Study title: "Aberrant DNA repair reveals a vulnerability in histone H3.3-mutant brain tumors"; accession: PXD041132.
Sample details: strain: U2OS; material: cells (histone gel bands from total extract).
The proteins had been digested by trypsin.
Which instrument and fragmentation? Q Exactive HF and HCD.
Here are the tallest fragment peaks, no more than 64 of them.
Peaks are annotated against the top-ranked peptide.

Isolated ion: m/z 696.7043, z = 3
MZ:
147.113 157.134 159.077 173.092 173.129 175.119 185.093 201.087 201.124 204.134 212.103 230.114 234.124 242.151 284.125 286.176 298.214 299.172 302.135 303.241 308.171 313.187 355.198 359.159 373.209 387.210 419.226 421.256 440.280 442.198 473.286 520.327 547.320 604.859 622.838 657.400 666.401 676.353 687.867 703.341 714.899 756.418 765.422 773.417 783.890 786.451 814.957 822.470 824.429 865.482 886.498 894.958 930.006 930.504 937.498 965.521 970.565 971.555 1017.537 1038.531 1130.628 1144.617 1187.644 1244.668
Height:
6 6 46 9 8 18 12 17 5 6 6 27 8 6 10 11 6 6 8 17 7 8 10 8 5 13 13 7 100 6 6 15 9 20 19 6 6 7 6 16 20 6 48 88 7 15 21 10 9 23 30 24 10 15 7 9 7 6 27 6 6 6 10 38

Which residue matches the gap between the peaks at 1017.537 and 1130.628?
The spacing of 113.091 matches leucine or isoleucine (L/I), whose residue mass is 113.084.

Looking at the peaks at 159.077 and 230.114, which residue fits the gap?
Gap: 71.037 | Match: alanine (A) | Residue mass: 71.037

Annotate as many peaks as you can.
147.113 y(1)
159.077 b(2)
173.092 int(AE-CO)
173.129 int(TV-CO)
201.087 int(AE)
201.124 int(TV)
204.134 y(2)
212.103 b(3)-H2O
230.114 b(3)
242.151 int(K[+56.0262]G)
284.125 int(AET-H2O)
286.176 int(TK[+56.0262])
299.172 int(K[+56.0262]GG)
302.135 int(AET)
355.198 int(PEK)
359.159 b(4)
387.210 y(7) 2+
419.226 y(4)
442.198 b(5)-H2O
547.320 y(5)
622.838 y(12) 2+
714.899 y(13) 2+
756.418 y(14)-H2O 2+
765.422 y(14) 2+
773.417 y(7)
814.957 y(15) 2+
865.482 y(16) 2+
886.498 y(8)
930.006 y(17) 2+
930.504 y(17) 2+ M+1
965.521 y(18) 2+
1017.537 y(9)
1130.628 y(10)
1187.644 y(11)
1244.668 y(12)

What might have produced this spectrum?
SAAETVTK[+56.0262]GGIMLPEKSQGK
Estimated confidence: 0.90

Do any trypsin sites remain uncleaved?
Yes, 1; the enzyme did not cut after K16.

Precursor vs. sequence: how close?
Error -1.0 ppm vs. calculated m/z 696.7050.

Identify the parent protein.
10 kDa heat shock protein, mitochondrial (HSPE1, P61604), residues 21 to 40.